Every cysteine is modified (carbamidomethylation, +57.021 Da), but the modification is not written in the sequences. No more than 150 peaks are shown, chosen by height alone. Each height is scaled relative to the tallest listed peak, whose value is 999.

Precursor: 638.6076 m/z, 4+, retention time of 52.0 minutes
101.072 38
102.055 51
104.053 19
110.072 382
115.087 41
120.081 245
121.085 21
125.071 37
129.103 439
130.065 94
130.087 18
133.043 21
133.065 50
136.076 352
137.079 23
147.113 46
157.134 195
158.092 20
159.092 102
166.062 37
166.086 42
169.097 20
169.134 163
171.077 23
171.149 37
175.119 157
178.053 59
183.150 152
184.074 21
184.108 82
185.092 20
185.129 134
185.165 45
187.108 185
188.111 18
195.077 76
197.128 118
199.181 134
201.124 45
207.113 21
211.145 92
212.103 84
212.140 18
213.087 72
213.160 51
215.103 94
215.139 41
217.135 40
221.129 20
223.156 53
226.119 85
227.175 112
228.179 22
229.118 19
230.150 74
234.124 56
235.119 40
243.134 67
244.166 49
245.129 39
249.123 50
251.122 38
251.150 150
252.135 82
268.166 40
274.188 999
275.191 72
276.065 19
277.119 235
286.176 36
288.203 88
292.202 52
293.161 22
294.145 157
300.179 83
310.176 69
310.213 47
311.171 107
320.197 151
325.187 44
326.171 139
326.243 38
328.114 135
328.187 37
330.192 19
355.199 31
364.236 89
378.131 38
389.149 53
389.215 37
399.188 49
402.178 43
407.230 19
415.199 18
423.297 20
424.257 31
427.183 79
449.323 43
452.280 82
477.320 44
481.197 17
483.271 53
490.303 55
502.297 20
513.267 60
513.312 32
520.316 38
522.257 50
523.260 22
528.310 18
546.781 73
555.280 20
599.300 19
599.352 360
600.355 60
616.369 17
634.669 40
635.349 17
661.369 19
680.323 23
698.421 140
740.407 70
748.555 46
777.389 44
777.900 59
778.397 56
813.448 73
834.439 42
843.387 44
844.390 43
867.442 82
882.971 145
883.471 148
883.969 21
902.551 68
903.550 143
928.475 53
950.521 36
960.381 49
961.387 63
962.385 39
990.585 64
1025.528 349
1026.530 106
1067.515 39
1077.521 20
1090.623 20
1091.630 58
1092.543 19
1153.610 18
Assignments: y1+ = 175.119, y2+ = 274.188, y3+ = 389.215, y4+ = 502.297, y5+ = 599.352, y5++ = 300.179, y6+ = 698.421, y7+ = 813.448, y7++ = 407.230, y8+ = 928.475, y9+ = 1025.528, y9++ = 513.267, y14++ = 777.900, y15++ = 834.439, y16++ = 882.971, y17+++ = 634.669, b2+ = 212.103, b3+ = 311.171, b4+ = 424.257, y1-NH3+ = 158.092, b2-NH3+ = 195.077, b3-H2O+ = 293.161, b3-NH3+ = 294.145, b5-NH3+ = 520.316, b9-H2O++ = 490.303, a2+ = 184.108, internal PLG = 268.166, internal PVL = 310.213, internal PLGG = 325.187, internal PLD = 326.171, internal VLL = 326.243, internal PDD = 328.114, internal LDV = 328.187, internal LLH = 364.236, internal GGWT = 402.178, internal PVLL = 423.297, internal PDDV = 427.183, internal LLLH = 477.320, imm. H = 110.072, imm. W = 159.092, y2+ isotope = 275.191, y5+ isotope = 600.355, y14++ isotope = 778.397, y16++ isotope = 883.471, y16++ 2nd isotope = 883.969, y9+ isotope = 1026.530
First choice: NPVLLLHPLGGWTKPDDVPLDVR, very strong
Modified residues: none; Share of listed intensity explained: 43%; Cleavages seen: 16 of 22; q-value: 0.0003; Order not fixed by the main ion series: N1-P2, G10-K14

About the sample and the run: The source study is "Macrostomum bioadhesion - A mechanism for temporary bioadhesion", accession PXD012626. The sample was prepared from Macrostomum lignano. Sample conditions: strain: DV1; material: tail tissue; extract: deglycosylated. Protease: trypsin. MS instrument: Q Exactive | fragmentation: HCD.